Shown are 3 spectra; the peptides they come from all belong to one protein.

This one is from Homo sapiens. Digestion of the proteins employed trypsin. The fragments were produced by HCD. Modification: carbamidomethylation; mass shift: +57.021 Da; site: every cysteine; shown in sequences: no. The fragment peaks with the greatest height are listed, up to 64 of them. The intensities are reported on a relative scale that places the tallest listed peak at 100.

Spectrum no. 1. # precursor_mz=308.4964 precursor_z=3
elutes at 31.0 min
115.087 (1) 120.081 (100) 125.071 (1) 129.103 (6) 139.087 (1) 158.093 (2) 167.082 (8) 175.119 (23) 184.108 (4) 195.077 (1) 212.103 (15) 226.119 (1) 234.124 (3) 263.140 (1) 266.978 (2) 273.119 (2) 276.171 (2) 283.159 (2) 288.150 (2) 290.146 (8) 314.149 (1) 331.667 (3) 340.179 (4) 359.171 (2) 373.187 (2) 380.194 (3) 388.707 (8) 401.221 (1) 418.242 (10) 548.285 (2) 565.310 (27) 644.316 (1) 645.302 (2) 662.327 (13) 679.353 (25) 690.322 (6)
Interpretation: FPNFKDR
Probability: 0.99
Alternative assignments: none
Identified fragments: 175.12 y1, 290.15 y2, 418.24 y3, 565.31 y4, 283.16 y4(2+), 679.35 y5, 340.18 y5(2+), 388.71 y6(2+), 359.17 b3, 158.09 y1-NH3, 273.12 y2-NH3, 548.29 y4-NH3, 662.33 y5-NH3, 331.67 y5-NH3(2+), 380.19 y6-NH3(2+), 184.11 internal-PN-CO, 212.10 internal-PN, 276.17 internal-FK, 120.08 imm F

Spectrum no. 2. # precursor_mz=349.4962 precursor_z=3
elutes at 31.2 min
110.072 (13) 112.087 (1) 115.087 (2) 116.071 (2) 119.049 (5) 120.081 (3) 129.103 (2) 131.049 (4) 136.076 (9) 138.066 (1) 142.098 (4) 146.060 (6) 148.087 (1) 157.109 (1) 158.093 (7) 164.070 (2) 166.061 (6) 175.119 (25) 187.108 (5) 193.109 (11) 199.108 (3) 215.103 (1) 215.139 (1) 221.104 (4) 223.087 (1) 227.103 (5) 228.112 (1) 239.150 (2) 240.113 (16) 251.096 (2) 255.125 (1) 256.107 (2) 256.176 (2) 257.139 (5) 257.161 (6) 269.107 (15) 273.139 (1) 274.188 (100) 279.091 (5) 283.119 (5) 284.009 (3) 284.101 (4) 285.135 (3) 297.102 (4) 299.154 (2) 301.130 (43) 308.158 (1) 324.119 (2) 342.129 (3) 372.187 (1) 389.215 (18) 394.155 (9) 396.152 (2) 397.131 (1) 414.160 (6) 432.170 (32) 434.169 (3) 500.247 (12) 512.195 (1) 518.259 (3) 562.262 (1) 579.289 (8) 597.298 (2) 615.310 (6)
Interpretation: FHM(ox)PEDVR
Probability: 0.90
Alternative assignments: FH(ox)MPEDVR, probability 0.05
Identified fragments (first sequence): 175.12 y1, 274.19 y2, 389.22 y3, 518.26 y4, 615.31 y5, 308.16 y5(2+), 285.14 b2, 432.17 b3, 157.11 y1-H2O, 158.09 y1-NH3, 256.18 y2-H2O, 257.16 y2-NH3, 372.19 y3-NH3, 500.25 y4-H2O, 597.30 y5-H2O, 299.15 y5-H2O(2+), 414.16 b3-H2O, 256.11 b4-H2O(2+), 257.14 a2, 187.11 internal-DV-CO, 199.11 internal-PE-CO, 215.10 internal-DV, 227.10 internal-PE, 324.12 internal-PED-H2O, 342.13 internal-PED, 110.07 imm H, 112.09 imm R-NH3, 120.08 imm F

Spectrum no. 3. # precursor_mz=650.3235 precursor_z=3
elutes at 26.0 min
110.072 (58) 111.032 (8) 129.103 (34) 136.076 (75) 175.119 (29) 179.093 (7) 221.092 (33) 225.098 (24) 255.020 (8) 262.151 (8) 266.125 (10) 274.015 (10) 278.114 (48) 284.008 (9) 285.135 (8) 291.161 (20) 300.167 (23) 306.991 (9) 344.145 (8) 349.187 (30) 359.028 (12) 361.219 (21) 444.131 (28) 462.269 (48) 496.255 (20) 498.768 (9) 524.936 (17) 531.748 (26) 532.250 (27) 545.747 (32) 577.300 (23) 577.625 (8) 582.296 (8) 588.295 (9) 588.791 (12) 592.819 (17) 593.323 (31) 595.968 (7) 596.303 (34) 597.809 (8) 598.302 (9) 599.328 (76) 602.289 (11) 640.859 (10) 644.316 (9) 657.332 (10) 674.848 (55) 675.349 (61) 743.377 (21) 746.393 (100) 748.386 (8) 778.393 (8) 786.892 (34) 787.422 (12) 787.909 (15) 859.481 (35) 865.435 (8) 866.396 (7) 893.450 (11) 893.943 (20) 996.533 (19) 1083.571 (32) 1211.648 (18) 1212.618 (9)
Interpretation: YGGVSHHQSHLFHTVSR
Probability: 0.99
Alternative assignments: none
Identified fragments: 175.12 y1, 262.15 y2, 361.22 y3, 462.27 y4, 599.33 y5, 300.17 y5(2+), 746.39 y6, 859.48 y7, 996.53 y8, 498.77 y8(2+), 1083.57 y9, 674.85 y11(2+), 743.38 y12(2+), 786.89 y13(2+), 893.45 y16(2+), 595.97 y16(3+), 221.09 b2, 278.11 b3, 866.40 b8, 545.75 b10(2+), 602.29 b11(2+), 582.30 y5-NH3, 291.16 y5-H2O(2+), 597.81 y10-NH3(2+), 644.32 precursor-H2O(3+), 225.10 internal-SH, 266.13 internal-HQ, 285.14 internal-FH, 110.07 imm H, 136.08 imm Y, 675.35 y11(2+) 13C

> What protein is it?
Carbohydrate sulfotransferase 9 (CHST9, Q7L1S5).

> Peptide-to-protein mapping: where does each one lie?
FHMPEDVR (84-91), YGGVSHHQSHLFHTVSR (189-205), FPNFKDR (392-398).

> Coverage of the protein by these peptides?
32 out of 443 residues (7%).